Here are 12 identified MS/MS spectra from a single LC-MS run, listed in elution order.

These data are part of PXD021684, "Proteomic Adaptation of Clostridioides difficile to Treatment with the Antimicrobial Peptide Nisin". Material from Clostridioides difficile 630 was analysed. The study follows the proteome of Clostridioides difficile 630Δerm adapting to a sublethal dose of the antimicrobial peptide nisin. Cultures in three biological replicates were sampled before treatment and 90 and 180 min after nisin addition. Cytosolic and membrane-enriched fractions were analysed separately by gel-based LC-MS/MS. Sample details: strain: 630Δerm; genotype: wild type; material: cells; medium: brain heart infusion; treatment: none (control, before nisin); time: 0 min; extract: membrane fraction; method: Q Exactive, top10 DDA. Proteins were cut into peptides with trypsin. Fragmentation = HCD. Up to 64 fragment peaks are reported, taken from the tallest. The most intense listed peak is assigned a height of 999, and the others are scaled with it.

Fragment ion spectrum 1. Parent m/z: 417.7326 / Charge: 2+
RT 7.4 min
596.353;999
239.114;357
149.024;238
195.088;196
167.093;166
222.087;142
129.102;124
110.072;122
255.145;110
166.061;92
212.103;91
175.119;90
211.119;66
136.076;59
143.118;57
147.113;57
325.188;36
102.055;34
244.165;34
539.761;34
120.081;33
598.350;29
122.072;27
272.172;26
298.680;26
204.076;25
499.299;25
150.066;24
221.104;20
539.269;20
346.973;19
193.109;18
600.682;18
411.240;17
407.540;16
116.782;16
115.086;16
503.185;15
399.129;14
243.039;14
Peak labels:
- 175.119: y1
- 272.172: y2
- 499.299: y4
- 596.353: y5
- 298.680: y5++
- 239.114: b2
- 255.145: y2-NH3
- 221.104: b2-H2O
- 211.119: a2
- 212.103: int PN
- 325.188: int PNI
- 110.072: H immonium
Proposed peptide: THPNIPR
Conf.: 0.90
Competing matches: none in contention

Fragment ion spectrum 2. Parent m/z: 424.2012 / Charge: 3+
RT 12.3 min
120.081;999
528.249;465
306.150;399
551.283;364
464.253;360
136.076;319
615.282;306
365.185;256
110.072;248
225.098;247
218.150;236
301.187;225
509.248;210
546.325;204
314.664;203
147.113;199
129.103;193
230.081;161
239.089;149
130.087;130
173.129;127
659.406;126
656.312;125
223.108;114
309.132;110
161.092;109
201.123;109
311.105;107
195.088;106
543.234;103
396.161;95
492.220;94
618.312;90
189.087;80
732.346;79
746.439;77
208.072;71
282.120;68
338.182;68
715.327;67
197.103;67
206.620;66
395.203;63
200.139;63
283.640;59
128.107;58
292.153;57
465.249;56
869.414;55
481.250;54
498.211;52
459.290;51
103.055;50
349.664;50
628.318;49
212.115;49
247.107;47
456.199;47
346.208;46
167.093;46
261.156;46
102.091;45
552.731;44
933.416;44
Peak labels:
- 147.113: y1
- 218.150: y2
- 365.185: y3
- 528.249: y4
- 615.282: y5
- 933.416: y8
- 201.123: b2
- 338.182: b3
- 395.203: b4
- 509.248: b5
- 656.312: b6
- 129.103: y1-H2O
- 130.087: y1-NH3
- 200.139: y2-H2O
- 301.187: y3-CH4SO
- 464.253: y4-CH4SO
- 551.283: y5-CH4SO
- 869.414: y8-CH4SO
- 492.220: b5-NH3
- 173.129: a2
- 481.250: a5
- 628.318: a6
- 167.093: int HG-CO
- 195.088: int HG
- 197.103: int SH-CO
- 225.098: int SH
- 282.120: int SHG
- 309.132: int HGN
- 311.105: int YM[+15.9949]
- 396.161: int SHGN
- 456.199: int HGNF
- 110.072: H immonium
- 120.081: F immonium
- 136.076: Y immonium
Proposed peptide: LSHGNFSYM[+15.9949]AK
Conf.: 0.99
Competing matches: none in contention

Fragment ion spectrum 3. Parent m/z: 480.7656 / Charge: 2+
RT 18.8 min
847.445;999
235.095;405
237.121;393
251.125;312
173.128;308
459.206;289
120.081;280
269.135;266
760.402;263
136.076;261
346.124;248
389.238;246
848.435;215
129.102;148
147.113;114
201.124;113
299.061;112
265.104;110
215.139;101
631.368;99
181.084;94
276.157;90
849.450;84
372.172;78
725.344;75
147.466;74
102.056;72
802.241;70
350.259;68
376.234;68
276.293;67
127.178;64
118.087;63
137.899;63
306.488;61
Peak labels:
- 147.113: y1
- 276.157: y2
- 389.238: y3
- 631.368: y5
- 760.402: y6
- 847.445: y7
- 201.124: b2
- 459.206: b4
- 129.102: y1-H2O
- 173.128: a2
- 346.124: int SEE
- 102.056: E immonium
Proposed peptide: ISEEIIEK
Conf.: 0.95
Competing matches: none in contention

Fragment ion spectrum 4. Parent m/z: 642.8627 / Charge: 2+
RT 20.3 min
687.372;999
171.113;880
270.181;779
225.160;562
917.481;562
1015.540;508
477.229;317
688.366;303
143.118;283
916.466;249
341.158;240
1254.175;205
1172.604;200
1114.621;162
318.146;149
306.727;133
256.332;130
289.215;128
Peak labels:
- 477.229: y4
- 687.372: y6
- 916.466: y8
- 1015.540: y9
- 1114.621: y10
- 171.113: b2
- 270.181: b3
- 143.118: a2
Proposed peptide: VAVVTQPLSENK
Conf.: 0.90
Competing matches: none in contention

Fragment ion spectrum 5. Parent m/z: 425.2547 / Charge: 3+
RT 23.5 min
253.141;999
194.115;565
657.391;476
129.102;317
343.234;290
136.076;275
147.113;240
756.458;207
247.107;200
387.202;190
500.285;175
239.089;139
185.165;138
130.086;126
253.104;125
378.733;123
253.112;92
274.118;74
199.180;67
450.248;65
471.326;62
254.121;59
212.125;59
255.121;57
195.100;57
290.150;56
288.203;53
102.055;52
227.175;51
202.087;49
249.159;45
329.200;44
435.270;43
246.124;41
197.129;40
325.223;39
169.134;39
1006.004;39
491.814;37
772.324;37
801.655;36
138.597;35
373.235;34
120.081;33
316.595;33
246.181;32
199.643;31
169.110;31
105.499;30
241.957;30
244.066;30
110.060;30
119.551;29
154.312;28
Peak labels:
- 147.113: y1
- 246.181: y2
- 343.234: y3
- 471.326: y4
- 657.391: y6
- 329.200: y6++
- 756.458: y7
- 378.733: y7++
- 435.270: y8++
- 491.814: y9++
- 129.102: y1-H2O
- 130.086: y1-NH3
- 325.223: y3-H2O
- 274.118: b2-H2O
- 387.202: b3-H2O
- 500.285: b4-H2O
- 102.055: E immonium
- 136.076: Y immonium
Proposed peptide: QYLLVGEKPVK
Conf.: 0.99
Competing matches: none in contention

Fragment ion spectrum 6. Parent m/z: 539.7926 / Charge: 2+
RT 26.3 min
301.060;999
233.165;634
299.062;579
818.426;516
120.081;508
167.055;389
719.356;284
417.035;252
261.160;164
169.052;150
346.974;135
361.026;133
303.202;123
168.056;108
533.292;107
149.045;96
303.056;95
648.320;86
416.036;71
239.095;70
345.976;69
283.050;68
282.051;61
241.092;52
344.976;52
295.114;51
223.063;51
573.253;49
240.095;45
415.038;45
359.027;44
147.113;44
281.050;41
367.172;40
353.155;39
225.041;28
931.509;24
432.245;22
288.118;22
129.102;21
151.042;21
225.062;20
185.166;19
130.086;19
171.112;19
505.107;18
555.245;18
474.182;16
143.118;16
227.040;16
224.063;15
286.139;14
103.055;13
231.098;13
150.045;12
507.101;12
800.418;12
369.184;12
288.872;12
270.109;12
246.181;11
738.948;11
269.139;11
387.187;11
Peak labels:
- 147.113: y1
- 246.181: y2
- 303.202: y3
- 432.245: y4
- 533.292: y5
- 648.320: y6
- 719.356: y7
- 818.426: y8
- 931.509: y9
- 261.160: b2
- 129.102: y1-H2O
- 130.086: y1-NH3
- 800.418: y8-H2O
- 233.165: a2
- 270.109: int ADT-H2O
- 286.139: int VAD
- 288.118: int ADT
- 387.187: int VADT
- 120.081: F immonium
Proposed peptide: FIVADTEGVK
Conf.: 0.99
Competing matches: none in contention

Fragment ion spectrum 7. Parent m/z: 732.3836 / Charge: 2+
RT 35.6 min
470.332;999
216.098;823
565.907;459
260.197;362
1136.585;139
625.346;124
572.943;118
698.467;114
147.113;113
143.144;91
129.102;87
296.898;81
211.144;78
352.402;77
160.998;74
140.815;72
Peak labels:
- 147.113: y1
- 260.197: y2
- 470.332: y4
- 216.098: b2
- 129.102: y1-H2O
- 211.144: int IP
Proposed peptide: TNLGSM[+15.9949]M[+15.9949]NIPILK
Conf.: 0.90
Competing matches: none in contention

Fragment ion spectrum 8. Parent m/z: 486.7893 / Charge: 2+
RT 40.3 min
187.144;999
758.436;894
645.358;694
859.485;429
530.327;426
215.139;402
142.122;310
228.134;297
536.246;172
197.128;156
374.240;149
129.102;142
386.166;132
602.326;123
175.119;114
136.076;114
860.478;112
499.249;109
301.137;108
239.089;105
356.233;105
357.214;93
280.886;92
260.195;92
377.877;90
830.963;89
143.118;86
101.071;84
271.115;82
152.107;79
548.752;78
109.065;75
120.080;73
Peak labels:
- 260.195: y2
- 374.240: y3
- 530.327: y5
- 645.358: y6
- 758.436: y7
- 859.485: y8
- 215.139: b2
- 129.102: y1-H2O
- 357.214: y3-NH3
- 197.128: b2-H2O
- 187.144: a2
- 228.134: int NI
- 386.166: int DGVN
Proposed peptide: ITIDGVNIK
Conf.: 0.99
Competing matches: none in contention

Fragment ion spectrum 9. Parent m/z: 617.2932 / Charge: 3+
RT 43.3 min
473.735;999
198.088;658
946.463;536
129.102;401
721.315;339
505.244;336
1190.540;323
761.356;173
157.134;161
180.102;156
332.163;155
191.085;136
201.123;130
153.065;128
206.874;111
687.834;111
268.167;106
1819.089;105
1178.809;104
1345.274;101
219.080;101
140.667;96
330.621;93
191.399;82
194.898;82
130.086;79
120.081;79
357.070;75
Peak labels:
- 505.244: y4
- 721.315: y6
- 946.463: y8
- 473.735: y8++
- 1190.540: y10
- 687.834: y12++
- 761.356: y13++
- 129.102: y1-H2O
- 130.086: y1-NH3
- 198.088: b3-H2O
- 191.085: int M[+15.9949]A-CO
- 219.080: int M[+15.9949]A
- 332.163: int ALM[+15.9949]
Proposed peptide: GSALM[+15.9949]ALEDPKSEWGDK
Conf.: 0.90
Competing matches: none in contention

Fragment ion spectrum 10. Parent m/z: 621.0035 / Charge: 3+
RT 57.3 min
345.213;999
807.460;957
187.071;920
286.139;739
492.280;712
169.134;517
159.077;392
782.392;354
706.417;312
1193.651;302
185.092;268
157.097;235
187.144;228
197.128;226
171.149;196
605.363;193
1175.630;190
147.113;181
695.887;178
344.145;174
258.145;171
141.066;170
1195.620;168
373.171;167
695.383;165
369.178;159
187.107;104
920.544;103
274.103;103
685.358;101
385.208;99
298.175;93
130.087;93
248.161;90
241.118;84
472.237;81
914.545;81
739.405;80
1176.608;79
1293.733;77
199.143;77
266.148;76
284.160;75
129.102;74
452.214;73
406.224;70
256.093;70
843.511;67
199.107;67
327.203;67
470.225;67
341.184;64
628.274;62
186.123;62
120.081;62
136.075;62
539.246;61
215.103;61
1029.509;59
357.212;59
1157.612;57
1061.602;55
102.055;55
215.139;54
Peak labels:
- 147.113: y1
- 248.161: y2
- 345.213: y3
- 492.280: y4
- 605.363: y5
- 706.417: y6
- 807.460: y7
- 920.544: y8
- 1193.651: y11
- 695.383: y13++
- 187.071: b2
- 286.139: b3
- 385.208: b4
- 472.237: b5
- 129.102: y1-H2O
- 130.087: y1-NH3
- 327.203: y3-H2O
- 1175.630: y11-H2O
- 1176.608: y11-NH3
- 159.077: a2
- 258.145: a3
- 357.212: a4
- 157.097: int SP-CO
- 169.134: int PV-CO
- 171.149: int VV-CO
- 185.092: int SP
- 187.107: int VS
- 187.144: int TI-CO
- 197.128: int PV
- 199.107: int PT
- 199.143: int VV
- 215.103: int VD
- 215.139: int TI
- 256.093: int DGT-H2O
- 266.148: int VSP-H2O
- 274.103: int DGT
- 284.160: int VSP
- 369.178: int PVDG
- 373.171: int VDGT
- 470.225: int PVDGT
- 102.055: E immonium
- 120.081: F immonium
- 695.887: y13++ M+1
Proposed peptide: GEVVSPVDGTITTIFPTK
Conf.: 0.99
Competing matches: none in contention

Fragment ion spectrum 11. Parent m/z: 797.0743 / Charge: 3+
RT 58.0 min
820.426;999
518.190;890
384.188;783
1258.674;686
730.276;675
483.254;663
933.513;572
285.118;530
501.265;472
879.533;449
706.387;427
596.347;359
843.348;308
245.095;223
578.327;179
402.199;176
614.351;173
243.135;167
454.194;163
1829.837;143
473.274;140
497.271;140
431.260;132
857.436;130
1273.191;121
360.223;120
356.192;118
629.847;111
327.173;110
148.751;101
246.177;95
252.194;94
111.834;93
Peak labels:
- 246.177: y2
- 360.223: y3
- 431.260: y4
- 578.327: y5
- 706.387: y7
- 820.426: y8
- 933.513: y9
- 1258.674: y12
- 629.847: y12++
- 402.199: b5
- 501.265: b6
- 614.351: b7
- 285.118: b4-H2O
- 384.188: b5-H2O
- 483.254: b6-H2O
- 473.274: a6
- 245.095: int PM[+15.9949]
- 356.192: int INGA
- 518.190: int PM[+15.9949]ASD
Proposed peptide: SGGTVVIPM[+15.9949]ASDPDIINGAFANVK
Conf.: 0.90
Competing matches: none in contention

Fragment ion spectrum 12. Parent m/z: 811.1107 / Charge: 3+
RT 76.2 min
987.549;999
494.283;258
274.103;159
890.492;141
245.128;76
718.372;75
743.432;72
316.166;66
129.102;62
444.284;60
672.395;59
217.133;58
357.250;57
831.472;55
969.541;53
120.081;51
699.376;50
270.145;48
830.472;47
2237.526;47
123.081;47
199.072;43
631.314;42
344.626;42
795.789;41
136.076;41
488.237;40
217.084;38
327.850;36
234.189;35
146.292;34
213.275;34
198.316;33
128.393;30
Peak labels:
- 357.250: y3
- 444.284: y4
- 672.395: y6
- 743.432: y7
- 890.492: y8
- 494.283: y9++
- 718.372: b7
- 831.472: b8
- 987.549: b10
- 129.102: y1-H2O
- 270.145: b3-H2O
- 969.541: b10-H2O
- 199.072: int SE-H2O
- 217.084: int SE
- 217.133: int PF-CO
- 245.128: int PF
- 274.103: int SEG
- 316.166: int PFA
- 631.314: int PFAVES
- 120.081: F immonium
Proposed peptide: SSLIM[+15.9949]GLIGVSEGAIPFAVESPLK
Conf.: 0.90
Competing matches: none in contention